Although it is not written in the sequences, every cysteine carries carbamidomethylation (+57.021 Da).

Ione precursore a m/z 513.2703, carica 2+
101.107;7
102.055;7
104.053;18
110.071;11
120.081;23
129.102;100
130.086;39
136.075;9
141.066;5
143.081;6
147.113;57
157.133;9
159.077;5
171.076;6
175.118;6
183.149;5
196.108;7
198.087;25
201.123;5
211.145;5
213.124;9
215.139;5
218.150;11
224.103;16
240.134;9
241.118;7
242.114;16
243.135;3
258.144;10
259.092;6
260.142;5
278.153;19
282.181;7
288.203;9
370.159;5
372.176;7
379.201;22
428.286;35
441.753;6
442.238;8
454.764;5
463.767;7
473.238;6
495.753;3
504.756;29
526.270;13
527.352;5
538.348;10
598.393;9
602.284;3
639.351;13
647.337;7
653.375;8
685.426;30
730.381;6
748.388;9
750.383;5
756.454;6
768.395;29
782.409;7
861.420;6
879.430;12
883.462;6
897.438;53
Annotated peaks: 101.107 (a1), 102.055 (immonium E), 104.053 (immonium M), 120.081 (immonium F), 129.102 (y1-H2O), 130.086 (y1-NH3), 147.113 (y1), 215.139 (internal EL-CO), 240.134 (b2-H2O), 241.118 (b2-NH3), 243.135 (internal EL), 258.144 (b2), 259.092 (internal EE), 260.142 (y2-H2O), 278.153 (y2), 370.159 (b3-NH3), 372.176 (internal EEL), 379.201 (y3), 504.756 (precursor-NH3²⁺), 526.270 (y4), 639.351 (y5), 647.337 (b5), 730.381 (b6-H2O), 748.388 (b6), 750.383 (y6-H2O), 768.395 (y6), 861.420 (b7-H2O), 879.430 (b7), 897.438 (y7)
First choice: KEELFTMK
Confidence in the match: high
Formula: C46H76N10O14S
Intensity explained: 62%
Bond coverage: 7 of 7
Protein: PDZ domain-containing protein GIPC2 (GIPC2, Q8TF65)
Residues whose order the peaks leave open: none

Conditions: Organism(s): Homo sapiens. Sample conditions: method: Q Exactive, LC-MS/MS. The peptides come from proteins digested with trypsin. Fragmentation = HCD.